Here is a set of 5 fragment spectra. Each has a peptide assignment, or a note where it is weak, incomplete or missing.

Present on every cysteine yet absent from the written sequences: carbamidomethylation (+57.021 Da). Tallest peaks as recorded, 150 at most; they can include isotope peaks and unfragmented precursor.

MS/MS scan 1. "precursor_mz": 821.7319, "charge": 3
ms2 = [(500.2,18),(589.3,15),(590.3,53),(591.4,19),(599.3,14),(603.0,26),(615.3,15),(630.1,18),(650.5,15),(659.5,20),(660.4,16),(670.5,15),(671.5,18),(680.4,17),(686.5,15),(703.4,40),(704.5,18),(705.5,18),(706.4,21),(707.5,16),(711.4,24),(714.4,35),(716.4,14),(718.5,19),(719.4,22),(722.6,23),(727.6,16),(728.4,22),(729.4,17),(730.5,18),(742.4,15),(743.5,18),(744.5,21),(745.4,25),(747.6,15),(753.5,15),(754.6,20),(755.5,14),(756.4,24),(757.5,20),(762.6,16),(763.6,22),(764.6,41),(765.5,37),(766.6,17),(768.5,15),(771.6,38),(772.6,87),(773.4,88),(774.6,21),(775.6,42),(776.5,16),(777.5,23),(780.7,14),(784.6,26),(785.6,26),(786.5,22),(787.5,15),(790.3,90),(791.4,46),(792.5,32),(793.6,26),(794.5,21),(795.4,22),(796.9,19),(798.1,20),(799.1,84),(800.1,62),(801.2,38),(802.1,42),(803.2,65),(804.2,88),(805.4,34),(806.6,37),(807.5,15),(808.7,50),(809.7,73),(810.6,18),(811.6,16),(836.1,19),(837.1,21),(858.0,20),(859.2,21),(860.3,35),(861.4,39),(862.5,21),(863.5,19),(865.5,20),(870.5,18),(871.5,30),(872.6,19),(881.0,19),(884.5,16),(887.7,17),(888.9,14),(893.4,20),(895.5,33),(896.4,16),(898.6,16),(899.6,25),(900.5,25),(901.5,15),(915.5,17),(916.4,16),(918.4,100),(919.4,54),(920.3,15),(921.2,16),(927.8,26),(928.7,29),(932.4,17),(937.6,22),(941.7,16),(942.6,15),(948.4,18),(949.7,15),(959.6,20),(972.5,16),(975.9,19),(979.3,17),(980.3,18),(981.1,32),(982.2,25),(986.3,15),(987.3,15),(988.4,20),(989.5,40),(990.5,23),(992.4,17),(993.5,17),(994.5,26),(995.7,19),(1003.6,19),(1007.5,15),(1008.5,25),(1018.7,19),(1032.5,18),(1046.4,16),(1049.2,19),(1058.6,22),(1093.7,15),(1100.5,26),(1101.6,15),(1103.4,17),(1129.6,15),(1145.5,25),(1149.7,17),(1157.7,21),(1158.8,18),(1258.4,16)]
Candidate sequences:
* DPASLDAM(+15.99)NTLLTNAGASLNEAEK via the M+1 peak	low
* DP(+15.99)ASLDAMNTLLTNAGASLNEAEK via the M+1 peak	very low
* DPASLDAM(+15.99)NTLLTN(+0.98)AGASLNEAEK	very low
What each peak is, taking the likeliest candidate: y5 (590.3), y5 M+1 (591.4), b6 (599.3), y12(2+) (603.0), y13(2+) (659.5), b13(2+) (680.4), y6 (703.4), y6 M+1 (704.5), y7 (790.3), y7 M+1 (791.4), y8 (861.4), y8 M+1 (862.5), b18-18(2+) (871.5), y9 (918.4), y9 M+1 (919.4), y10 (989.5), y10 M+1 (990.5), y11 (1103.4), b11 (1145.5)

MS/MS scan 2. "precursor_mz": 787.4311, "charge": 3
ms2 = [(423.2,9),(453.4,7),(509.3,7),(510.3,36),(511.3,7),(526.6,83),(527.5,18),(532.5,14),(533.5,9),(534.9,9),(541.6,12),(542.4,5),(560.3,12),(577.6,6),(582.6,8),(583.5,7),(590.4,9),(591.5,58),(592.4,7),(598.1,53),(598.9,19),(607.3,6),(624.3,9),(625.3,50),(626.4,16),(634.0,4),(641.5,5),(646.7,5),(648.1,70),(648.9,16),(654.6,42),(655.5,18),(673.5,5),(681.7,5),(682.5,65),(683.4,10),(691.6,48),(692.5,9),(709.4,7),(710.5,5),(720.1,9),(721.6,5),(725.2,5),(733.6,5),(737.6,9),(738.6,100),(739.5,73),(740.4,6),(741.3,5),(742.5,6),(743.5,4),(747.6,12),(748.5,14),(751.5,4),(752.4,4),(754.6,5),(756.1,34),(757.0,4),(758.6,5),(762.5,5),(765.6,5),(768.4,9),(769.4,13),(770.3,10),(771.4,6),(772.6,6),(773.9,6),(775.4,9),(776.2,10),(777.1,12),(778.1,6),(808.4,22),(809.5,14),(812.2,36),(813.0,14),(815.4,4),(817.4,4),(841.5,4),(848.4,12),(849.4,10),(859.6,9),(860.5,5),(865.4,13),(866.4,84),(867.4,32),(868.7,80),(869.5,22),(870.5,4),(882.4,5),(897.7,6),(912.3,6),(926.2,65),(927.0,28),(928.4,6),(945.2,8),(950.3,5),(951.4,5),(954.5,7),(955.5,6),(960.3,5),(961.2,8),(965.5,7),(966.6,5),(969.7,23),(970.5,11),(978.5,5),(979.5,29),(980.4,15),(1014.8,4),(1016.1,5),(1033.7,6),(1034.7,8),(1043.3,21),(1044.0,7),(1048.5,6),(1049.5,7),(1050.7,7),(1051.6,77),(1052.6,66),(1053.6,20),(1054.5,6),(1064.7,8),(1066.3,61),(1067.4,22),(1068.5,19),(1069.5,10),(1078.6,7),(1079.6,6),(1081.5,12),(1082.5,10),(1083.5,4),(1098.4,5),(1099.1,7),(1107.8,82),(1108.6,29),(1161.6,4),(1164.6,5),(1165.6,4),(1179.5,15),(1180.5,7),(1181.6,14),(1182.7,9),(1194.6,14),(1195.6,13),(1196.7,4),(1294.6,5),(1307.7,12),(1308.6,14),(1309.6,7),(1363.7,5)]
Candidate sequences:
* RPQVLDVPYLLSIQLDSFQ(+0.98)K	high
What each peak is: y3 (423.2), y4 (510.3), y4 M+1 (511.3), b9(2+) (534.9), y10(2+) (590.4), b10(2+) (591.5), y5-18 (607.3), y5 (625.3), y5 M+1 (626.4), b11(2+) (648.1), b12-18(2+) (682.5), b12(2+) (691.6), b6 (709.4), y13(2+) (777.1), b7 (808.4), b7 M+1 (809.5), b14(2+) (812.2), y7-18 (848.4), b15-18(2+) (859.6), y7 (866.4), y7 M+1 (867.4), b15(2+) (868.7), b16(2+) (926.2), b17(2+) (969.7), y8 (979.5), y8 M+1 (980.4), b18(2+) (1043.3), y9-18 (1048.5), y9-17 (1049.5), b9-17 (1051.6), b19(2+) (1107.8), y10 (1179.5), y10 M+1 (1180.5), b10 (1181.6), b10 M+1 (1182.7)

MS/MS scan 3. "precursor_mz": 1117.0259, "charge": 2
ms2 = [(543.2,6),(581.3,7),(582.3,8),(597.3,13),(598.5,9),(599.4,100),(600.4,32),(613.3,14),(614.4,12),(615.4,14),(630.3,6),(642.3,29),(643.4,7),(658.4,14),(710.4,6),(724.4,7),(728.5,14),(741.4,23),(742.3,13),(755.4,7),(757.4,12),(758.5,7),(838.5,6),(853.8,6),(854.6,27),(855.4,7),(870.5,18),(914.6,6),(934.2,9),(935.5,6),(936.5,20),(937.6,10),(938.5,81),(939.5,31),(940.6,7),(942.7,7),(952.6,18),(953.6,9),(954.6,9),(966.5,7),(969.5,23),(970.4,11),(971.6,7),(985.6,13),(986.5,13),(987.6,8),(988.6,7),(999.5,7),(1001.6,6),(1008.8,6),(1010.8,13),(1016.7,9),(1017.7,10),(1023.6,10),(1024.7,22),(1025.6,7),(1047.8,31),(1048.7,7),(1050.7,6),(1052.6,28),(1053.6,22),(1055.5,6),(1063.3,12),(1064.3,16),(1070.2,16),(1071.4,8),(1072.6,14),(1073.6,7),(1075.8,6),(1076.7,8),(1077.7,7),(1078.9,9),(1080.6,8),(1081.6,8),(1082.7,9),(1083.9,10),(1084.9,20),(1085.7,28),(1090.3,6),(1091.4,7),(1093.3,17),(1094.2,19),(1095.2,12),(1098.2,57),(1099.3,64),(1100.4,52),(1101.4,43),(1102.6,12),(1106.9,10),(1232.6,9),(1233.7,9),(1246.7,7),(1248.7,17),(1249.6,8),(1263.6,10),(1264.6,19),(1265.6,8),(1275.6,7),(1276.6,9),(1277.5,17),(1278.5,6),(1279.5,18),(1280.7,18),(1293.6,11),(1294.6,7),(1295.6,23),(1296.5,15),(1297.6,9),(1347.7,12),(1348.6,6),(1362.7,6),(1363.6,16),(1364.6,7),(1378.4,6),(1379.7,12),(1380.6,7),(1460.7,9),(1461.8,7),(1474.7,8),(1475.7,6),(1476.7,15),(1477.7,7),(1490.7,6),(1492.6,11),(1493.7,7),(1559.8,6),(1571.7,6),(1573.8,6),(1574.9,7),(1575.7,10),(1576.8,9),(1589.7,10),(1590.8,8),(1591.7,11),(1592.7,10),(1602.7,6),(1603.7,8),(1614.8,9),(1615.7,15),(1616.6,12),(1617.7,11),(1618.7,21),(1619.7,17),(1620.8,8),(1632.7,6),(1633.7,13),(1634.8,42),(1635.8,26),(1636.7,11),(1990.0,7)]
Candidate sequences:
* GQYGHVVIDM(+31.99)YPLEPGSNPK	low
What each peak is: b5 (543.2), y6-18 (581.3), y6-17 (582.3), y6 (599.4), y6 M+1 (600.4), b6 (642.3), b6 M+1 (643.4), y7-18 (710.4), b7-17 (724.4), y7 (728.5), b7 (741.4), b7 M+1 (742.3), b8 (854.6), b8 M+1 (855.4), y16(2+) (914.6), y9 (938.5), y9 M+1 (939.5), b9 (969.5), b9 M+1 (970.4), y18(2+) (1024.7), y11-18 (1246.7), y11 (1264.6), y11 M+1 (1265.6), b11-18 (1277.5), b11 (1295.6), b11 M+1 (1296.5), y12-17 (1362.7), y12 (1379.7), y12 M+1 (1380.6), y13-18 (1474.7), y13 (1492.6), y13 M+1 (1493.7), y14-18 (1573.8), y14 (1591.7), y14 M+1 (1592.7), b14 (1634.8), b14 M+1 (1635.8), b18 (1990.0)

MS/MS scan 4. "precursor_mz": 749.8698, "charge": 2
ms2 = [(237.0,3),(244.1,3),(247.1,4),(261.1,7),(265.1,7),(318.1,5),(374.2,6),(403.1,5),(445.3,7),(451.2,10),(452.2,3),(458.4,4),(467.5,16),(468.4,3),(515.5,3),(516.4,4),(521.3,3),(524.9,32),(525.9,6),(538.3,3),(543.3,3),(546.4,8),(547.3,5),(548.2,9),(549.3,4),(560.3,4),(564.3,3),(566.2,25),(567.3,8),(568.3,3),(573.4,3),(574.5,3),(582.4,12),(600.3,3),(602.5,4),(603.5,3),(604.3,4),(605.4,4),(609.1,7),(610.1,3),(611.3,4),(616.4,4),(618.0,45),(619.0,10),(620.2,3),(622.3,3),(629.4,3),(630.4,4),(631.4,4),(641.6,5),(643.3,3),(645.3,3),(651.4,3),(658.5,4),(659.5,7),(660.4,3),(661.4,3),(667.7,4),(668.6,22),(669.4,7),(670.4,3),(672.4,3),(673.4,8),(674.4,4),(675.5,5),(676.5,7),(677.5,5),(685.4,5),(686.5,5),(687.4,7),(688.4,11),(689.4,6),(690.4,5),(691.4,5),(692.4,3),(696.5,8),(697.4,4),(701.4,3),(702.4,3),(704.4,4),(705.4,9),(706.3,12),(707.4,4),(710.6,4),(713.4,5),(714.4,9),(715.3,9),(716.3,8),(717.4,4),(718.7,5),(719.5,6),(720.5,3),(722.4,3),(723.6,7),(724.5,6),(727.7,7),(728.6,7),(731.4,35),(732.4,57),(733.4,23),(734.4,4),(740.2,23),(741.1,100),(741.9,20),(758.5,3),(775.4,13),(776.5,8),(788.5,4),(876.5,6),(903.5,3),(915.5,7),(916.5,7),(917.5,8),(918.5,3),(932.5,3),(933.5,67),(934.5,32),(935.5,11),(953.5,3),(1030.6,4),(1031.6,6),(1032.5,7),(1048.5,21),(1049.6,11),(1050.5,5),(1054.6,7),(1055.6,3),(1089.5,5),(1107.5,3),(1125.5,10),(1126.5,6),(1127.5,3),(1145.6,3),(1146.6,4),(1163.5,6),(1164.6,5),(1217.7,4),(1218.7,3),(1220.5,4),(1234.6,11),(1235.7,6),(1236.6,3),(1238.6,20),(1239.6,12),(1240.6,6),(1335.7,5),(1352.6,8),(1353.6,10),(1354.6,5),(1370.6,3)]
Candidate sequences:
* YTADDGTSK(+14.02)TALNK	high
What each peak is: y2-17 (244.1), b2-18 (247.1), y2 (261.1), b2 (265.1), b3-18 (318.1), y3 (374.2), y4 (445.3), b4 (451.2), b4 M+1 (452.2), y9(2+) (467.5), y10(2+) (524.9), a5 (538.3), y5 (546.4), b5-18 (548.2), b5-18 M+1 (549.3), b5 (566.2), b5 M+1 (567.3), y11(2+) (582.4), y12(2+) (618.0), y13(2+) (668.6), y6 (688.4), y6 M+1 (689.4), b7-18 (706.3), b7-18 M+1 (707.4), parent-18(2+) (741.1), y7 (775.4), y7 M+1 (776.5), y8 (876.5), y9-18 (915.5), y9 (933.5), y9 M+1 (934.5), y10-18 (1030.6), y10-17 (1031.6), y10 (1048.5), y10 M+1 (1049.6), b10 (1054.6), b10 M+1 (1055.6), b11-18 (1107.5), b11 (1125.5), b11 M+1 (1126.5), y11-18 (1145.6), y11 (1163.5), y11 M+1 (1164.6), y12 (1234.6), y12 M+1 (1235.7), b12 (1238.6), b12 M+1 (1239.6), b13 (1352.6)

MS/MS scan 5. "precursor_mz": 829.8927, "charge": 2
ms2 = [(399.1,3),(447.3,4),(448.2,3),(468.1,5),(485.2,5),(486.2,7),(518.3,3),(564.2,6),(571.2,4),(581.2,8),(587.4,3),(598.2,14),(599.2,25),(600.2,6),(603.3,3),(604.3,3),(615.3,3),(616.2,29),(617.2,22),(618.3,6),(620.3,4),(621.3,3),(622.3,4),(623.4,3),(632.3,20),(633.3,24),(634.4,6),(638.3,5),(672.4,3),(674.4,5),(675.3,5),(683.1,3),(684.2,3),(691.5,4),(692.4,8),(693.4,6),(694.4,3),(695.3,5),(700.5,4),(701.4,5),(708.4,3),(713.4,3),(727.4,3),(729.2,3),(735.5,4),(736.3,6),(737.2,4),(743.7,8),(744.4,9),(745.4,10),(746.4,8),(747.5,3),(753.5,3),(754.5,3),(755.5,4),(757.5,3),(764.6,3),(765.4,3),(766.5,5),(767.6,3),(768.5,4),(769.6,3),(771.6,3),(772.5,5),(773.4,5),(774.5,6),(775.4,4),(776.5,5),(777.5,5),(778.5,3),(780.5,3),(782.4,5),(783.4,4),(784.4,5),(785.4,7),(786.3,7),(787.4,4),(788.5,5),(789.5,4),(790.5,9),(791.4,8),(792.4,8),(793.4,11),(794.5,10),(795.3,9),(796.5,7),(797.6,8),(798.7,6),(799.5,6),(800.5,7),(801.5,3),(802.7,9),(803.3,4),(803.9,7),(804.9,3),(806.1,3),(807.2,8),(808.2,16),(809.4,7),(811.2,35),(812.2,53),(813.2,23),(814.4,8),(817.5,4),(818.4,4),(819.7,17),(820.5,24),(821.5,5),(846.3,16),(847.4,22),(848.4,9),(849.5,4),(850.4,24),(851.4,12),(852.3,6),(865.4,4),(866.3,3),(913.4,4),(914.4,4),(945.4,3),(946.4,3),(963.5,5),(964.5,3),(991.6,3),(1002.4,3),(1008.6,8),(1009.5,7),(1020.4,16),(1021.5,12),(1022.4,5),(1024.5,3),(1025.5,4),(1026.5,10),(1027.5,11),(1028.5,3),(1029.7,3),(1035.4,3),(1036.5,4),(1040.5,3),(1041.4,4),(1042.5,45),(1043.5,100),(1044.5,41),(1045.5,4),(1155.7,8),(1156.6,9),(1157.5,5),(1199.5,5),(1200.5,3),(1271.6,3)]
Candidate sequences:
* GDTNDLPVTIN(+0.98)ADNAK	low
* GDTNDLPVTINADN(+0.98)AK	very low
* GDTN(+0.98)DLPVTINADNAK	very low
The fragments leave the site open.
What each peak is, taking the likeliest candidate: y4 (447.3), b5-18 (485.2), b5-17 (486.2), y5 (518.3), b6-18 (598.2), b6-17 (599.2), b6-17 M+1 (600.2), b6 (616.2), y6 (633.3), y6 M+1 (634.4), b7-18 (695.3), b7 (713.4), y7 (746.4), y7 M+1 (747.5), b8 (812.2), b8 M+1 (813.2), y8 (847.4), y8 M+1 (848.4), b9 (913.4), y9 (946.4), b10-18 (1008.6), y10-18 (1025.5), b10 (1026.5), y10 (1043.5), y10 M+1 (1044.5), y11 (1156.6), y11 M+1 (1157.5)

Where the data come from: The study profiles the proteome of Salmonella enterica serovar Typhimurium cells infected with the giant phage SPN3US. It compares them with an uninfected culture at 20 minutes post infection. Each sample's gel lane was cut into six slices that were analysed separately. The enzyme used for digestion was trypsin. For these measurements the instrument was LTQ Orbitrap Velos. Fragment tolerance: 0.5 m/z.